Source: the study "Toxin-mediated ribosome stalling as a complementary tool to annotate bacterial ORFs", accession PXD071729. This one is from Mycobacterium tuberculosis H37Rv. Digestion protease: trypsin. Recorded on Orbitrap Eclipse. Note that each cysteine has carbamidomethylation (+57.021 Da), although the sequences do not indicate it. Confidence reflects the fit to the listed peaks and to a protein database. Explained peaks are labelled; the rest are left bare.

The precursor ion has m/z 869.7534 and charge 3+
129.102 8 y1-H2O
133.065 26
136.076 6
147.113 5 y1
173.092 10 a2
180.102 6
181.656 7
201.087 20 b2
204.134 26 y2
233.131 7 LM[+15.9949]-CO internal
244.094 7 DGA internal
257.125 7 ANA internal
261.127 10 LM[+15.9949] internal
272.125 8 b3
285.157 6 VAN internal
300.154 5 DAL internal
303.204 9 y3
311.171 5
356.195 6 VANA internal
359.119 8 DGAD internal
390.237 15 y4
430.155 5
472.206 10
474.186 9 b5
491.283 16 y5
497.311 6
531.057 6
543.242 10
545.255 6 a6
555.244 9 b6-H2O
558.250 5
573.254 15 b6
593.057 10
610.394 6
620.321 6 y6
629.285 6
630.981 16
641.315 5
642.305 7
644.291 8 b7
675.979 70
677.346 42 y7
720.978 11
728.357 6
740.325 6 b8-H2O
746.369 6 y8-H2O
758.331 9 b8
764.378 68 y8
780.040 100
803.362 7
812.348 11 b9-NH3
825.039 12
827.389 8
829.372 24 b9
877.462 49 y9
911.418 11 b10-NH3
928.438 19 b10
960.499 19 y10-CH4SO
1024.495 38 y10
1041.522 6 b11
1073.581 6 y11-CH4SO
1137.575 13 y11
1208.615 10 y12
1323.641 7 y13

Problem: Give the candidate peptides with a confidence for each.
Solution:
  AEASDVANAVLDGADALM[+15.9949]LSGETSVGK, very high

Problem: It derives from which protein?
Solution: Pyruvate kinase (pyk, P9WKE5), residues 291 to 317.

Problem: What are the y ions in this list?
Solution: y1, y2, y3, y4, y5, y6, y7, y8, y9, y10, y11, y12 and y13.

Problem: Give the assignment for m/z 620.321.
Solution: At m/z 620.321: y6, corresponding to the last 6 residues (ETSVGK), charge 1+.

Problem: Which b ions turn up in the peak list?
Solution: b2, b3, b5, b6, b7, b8, b9, b10 and b11.